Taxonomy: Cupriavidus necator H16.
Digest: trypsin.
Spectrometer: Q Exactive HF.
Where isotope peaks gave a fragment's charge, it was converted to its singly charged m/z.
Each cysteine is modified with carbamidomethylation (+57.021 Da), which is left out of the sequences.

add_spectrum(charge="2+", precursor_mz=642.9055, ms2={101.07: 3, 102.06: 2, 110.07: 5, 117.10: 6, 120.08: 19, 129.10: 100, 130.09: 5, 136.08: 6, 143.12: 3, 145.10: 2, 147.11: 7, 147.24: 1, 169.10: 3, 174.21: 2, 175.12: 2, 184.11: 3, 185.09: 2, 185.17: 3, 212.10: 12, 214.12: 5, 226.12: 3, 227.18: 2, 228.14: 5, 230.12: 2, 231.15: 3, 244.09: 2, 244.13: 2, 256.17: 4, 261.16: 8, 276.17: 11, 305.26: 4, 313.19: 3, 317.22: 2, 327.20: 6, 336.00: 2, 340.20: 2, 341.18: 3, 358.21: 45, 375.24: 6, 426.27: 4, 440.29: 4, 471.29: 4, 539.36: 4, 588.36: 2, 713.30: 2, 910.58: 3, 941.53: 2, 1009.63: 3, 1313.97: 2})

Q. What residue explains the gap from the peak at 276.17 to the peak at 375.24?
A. For a gap of 99.07, the match is valine (V), with residue mass 99.07.

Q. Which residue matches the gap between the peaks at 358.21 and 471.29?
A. The spacing comes out at 113.08. That corresponds to leucine or isoleucine (L/I), residue mass 113.08.

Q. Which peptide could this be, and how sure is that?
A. FKVNVLLIPNK - very strong

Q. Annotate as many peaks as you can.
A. imm(F) 120.08 | y1-H2O 129.10 | y1-NH3 130.09 | y1 147.11 | y2-NH3 244.13 | y2 261.16 | b2 276.17 | int VNV 313.19 | int NVL 327.20 | y3-H2O 340.20 | y3-NH3 341.18 | y3 358.21 | b3 375.24 | int VNVL 426.27 | int NVLL 440.29 | y4 471.29 | b5 588.36 | y8 910.58 | y9 1009.63

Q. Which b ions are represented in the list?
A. b2, b3 and b5.